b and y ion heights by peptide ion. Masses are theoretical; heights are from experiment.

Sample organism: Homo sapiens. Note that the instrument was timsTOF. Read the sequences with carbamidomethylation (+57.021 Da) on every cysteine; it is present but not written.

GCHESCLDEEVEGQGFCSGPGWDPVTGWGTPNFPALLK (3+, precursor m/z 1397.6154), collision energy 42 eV
Mz 373.281 Int 65 y3
Mz 688.439 Int 60 y6
Mz 899.535 Int 100 y8
Mz 1027.031 Int 56 y19(2+)
Mz 1055.542 Int 42 y20(2+)
Mz 1057.604 Int 46 y10
Mz 1243.683 Int 28 y11
Mz 1281.118 Int 48 y24(2+)
Mz 1297.486 Int 35 b23(2+)
Mz 1438.179 Int 59 y27(2+)
Mz 1597.874 Int 75 y15
Mz 1616.756 Int 56 y30(2+)

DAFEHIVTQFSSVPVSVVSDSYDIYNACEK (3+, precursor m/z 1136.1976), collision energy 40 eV
Mz 436.186 Int 40 y3
Mz 507.223 Int 28 y4
Mz 621.266 Int 25 y5
Mz 638.304 Int 99 b11(2+)
Mz 681.820 Int 67 b12(2+)
Mz 689.285 Int 62 y11(2+)
Mz 731.354 Int 100 b13(2+)
Mz 784.329 Int 40 y6
Mz 812.394 Int 21 b7
Mz 872.931 Int 60 b16(2+)
Mz 897.413 Int 39 y7
Mz 913.441 Int 30 b8
Mz 922.465 Int 90 b17(2+)
Mz 971.999 Int 65 b18(2+)
Mz 973.446 Int 86 y17(2+)
Mz 1012.440 Int 25 y8
Mz 1015.515 Int 41 b19(2+)
Mz 1073.029 Int 48 b20(2+)
Mz 1175.504 Int 20 y9
Mz 1255.590 Int 40 b23(2+)
Mz 1262.536 Int 24 y10
Mz 1275.600 Int 23 b11
Mz 1312.132 Int 74 b24(2+)
Mz 1362.632 Int 42 b12
Mz 1461.701 Int 20 b13
Mz 1464.595 Int 37 y12
Mz 1563.663 Int 22 y13

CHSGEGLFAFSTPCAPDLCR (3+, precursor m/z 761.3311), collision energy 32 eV
Mz 330.660 Int 32 y5(2+)
Mz 335.150 Int 24 y2
Mz 444.687 Int 33 b8(2+)
Mz 448.234 Int 21 y3
Mz 480.206 Int 83 b9(2+)
Mz 494.721 Int 100 y8(2+)
Mz 545.244 Int 36 y9(2+)
Mz 553.740 Int 73 b10(2+)
Mz 571.193 Int 30 b5
Mz 588.760 Int 35 y10(2+)
Mz 597.256 Int 71 b11(2+)
Mz 628.214 Int 24 b6
Mz 647.780 Int 21 b12(2+)
Mz 660.313 Int 83 y5
Mz 662.295 Int 32 y11(2+)
Mz 731.350 Int 19 y6
Mz 741.298 Int 27 b7
Mz 811.840 Int 30 b15(2+)
Mz 860.366 Int 10 b16(2+)
Mz 888.367 Int 19 b8
Mz 891.381 Int 29 y7
Mz 949.432 Int 31 y17(2+)
Mz 959.404 Int 38 b9
Mz 974.422 Int 40 b18(2+)
Mz 988.434 Int 35 y8
Mz 992.948 Int 25 y18(2+)
Mz 1089.482 Int 30 y9
Mz 1106.472 Int 26 b10
Mz 1176.514 Int 10 y10
Mz 1193.504 Int 11 b11
Mz 1294.552 Int 27 b12
Mz 1394.619 Int 12 y12

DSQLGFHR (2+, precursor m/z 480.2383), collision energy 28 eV
Mz 312.178 Int 25 y2
Mz 331.125 Int 18 b3
Mz 444.209 Int 18 b4
Mz 459.246 Int 27 y3
Mz 501.230 Int 13 b5
Mz 516.268 Int 100 y4
Mz 629.352 Int 67 y5
Mz 648.299 Int 10 b6
Mz 757.410 Int 48 y6
Mz 785.358 Int 6 b7

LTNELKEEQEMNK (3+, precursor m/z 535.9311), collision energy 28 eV
Mz 261.156 Int 38 y2
Mz 454.195 Int 48 y7(2+)
Mz 458.225 Int 21 b4
Mz 479.248 Int 56 b8(2+)
Mz 518.242 Int 48 y8(2+)
Mz 521.239 Int 37 y4
Mz 571.309 Int 30 b5
Mz 574.784 Int 41 y9(2+)
Mz 639.306 Int 49 y10(2+)
Mz 696.327 Int 100 y11(2+)
Mz 746.851 Int 85 y12(2+)
Mz 778.340 Int 17 y6
Mz 907.383 Int 12 y7
Mz 1035.478 Int 22 y8
Mz 1148.562 Int 23 y9

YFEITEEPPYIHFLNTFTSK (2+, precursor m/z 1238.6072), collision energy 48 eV
Mz 440.182 Int 57 b3
Mz 697.352 Int 51 y6
Mz 783.356 Int 100 b6
Mz 912.399 Int 32 b7
Mz 1094.563 Int 44 y9
Mz 1564.816 Int 58 y13
Mz 1693.858 Int 82 y14

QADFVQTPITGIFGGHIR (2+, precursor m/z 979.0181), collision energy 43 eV
Mz 288.203 Int 44 y2
Mz 315.130 Int 51 b3
Mz 425.262 Int 32 y3
Mz 462.198 Int 66 b4
Mz 539.305 Int 100 y5
Mz 561.267 Int 88 b5
Mz 686.373 Int 53 y6
Mz 790.373 Int 50 b7
Mz 957.526 Int 100 y9
Mz 1167.663 Int 43 y11
Mz 1268.711 Int 48 y12
Mz 1396.770 Int 42 y13

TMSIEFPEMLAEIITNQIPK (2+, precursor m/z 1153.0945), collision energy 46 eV
Mz 244.166 Int 62 y2
Mz 320.127 Int 84 b3
Mz 357.250 Int 48 y3
Mz 433.212 Int 52 b4
Mz 562.254 Int 100 b5
Mz 700.399 Int 26 y6
Mz 709.323 Int 46 b6
Mz 806.375 Int 63 b7
Mz 813.483 Int 41 y7
Mz 926.567 Int 52 y8
Mz 935.418 Int 46 b8
Mz 1126.647 Int 35 y10
Mz 1179.542 Int 69 b10
Mz 1239.731 Int 43 y11
Mz 1379.622 Int 34 b12
Mz 1596.867 Int 17 y14

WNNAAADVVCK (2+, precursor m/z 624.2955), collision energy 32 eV
Mz 301.130 Int 40 b2
Mz 307.143 Int 50 y2
Mz 406.212 Int 22 y3
Mz 415.172 Int 58 b3
Mz 486.210 Int 94 b4
Mz 505.280 Int 83 y4
Mz 620.307 Int 18 y5
Mz 691.344 Int 100 y6
Mz 762.381 Int 45 y7
Mz 833.419 Int 27 y8
Mz 941.448 Int 47 b9
Mz 947.461 Int 70 y9
Mz 1061.504 Int 20 y10
Mz 1101.478 Int 24 b10

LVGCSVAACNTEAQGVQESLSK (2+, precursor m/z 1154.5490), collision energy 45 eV
Mz 434.261 Int 49 y4
Mz 563.304 Int 31 y5
Mz 616.312 Int 100 b6
Mz 687.349 Int 44 b7
Mz 691.362 Int 53 y6
Mz 758.387 Int 49 b8
Mz 847.452 Int 32 y8
Mz 918.417 Int 39 b9
Mz 1046.548 Int 31 y10
Mz 1461.646 Int 28 b14
Mz 1617.736 Int 33 b16

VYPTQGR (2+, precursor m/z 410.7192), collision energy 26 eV
Mz 360.192 Int 41 b3
Mz 360.199 Int 58 y3
Mz 461.239 Int 100 b4
Mz 461.247 Int 78 y4
Mz 721.363 Int 66 y6